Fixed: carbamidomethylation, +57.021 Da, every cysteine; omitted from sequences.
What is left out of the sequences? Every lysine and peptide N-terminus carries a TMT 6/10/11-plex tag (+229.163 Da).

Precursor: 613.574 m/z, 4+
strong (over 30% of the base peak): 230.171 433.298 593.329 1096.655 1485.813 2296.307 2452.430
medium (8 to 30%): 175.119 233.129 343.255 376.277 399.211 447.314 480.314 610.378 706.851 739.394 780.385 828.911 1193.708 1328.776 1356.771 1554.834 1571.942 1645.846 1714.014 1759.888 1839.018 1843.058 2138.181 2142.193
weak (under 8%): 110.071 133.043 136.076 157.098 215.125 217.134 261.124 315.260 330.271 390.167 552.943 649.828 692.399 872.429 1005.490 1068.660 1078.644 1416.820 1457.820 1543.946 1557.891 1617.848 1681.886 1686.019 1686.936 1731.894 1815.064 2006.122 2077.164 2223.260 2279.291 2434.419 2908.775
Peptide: IHSGDKPYECNVCGK, probability 99%
Formula: C97[13C]12H174N25[15N]3O31S2
Calculated mass: 2450.2655 Da
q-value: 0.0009
From protein: Zinc finger protein OZF (ZNF146, Q15072)
Taxon: Homo sapiens
Precursor neutral mass: 2450.267 Da
Stretches of unproven order: S3-D5
Identified fragments: 110.071 = imm. H, 133.043 = imm. C(cam), 136.076 = imm. Y, 230.171 = whole tag, 315.260 = a1, 343.255 = b1, 376.277 = y1, 390.167 = internal PYE, 433.298 = y2, 480.314 = b2, 593.329 = y3, 692.399 = y4, 739.394 = b5, 1068.660 = a6, 1078.644 = b6-H2O, 1096.655 = b6, 1193.708 = b7, 1328.776 = a8, 1356.771 = b8, 1457.820 = a9, 1485.813 = b9, 1617.848 = a10, 1645.846 = b10, 1731.894 = a11, 1759.888 = b11

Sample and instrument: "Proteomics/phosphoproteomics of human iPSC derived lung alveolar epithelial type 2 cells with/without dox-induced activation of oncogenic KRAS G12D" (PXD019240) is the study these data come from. Sample species: Homo sapiens. The sample: strain: iPSC line with NKX2-1 GFP and SFTPC tdTomato reporters; material: iPSC-derived alveolar epithelial type 2 cells; genotype: doxycycline-inducible KRAS G12D in AAVS1; extract: whole proteome; tmt mix: doxycycline vs vehicle. Proteins were proteolysed with trypsin. Instrument for these spectra: Q Exactive HF-X. Where isotope peaks gave a fragment's charge, it was converted to its singly charged m/z.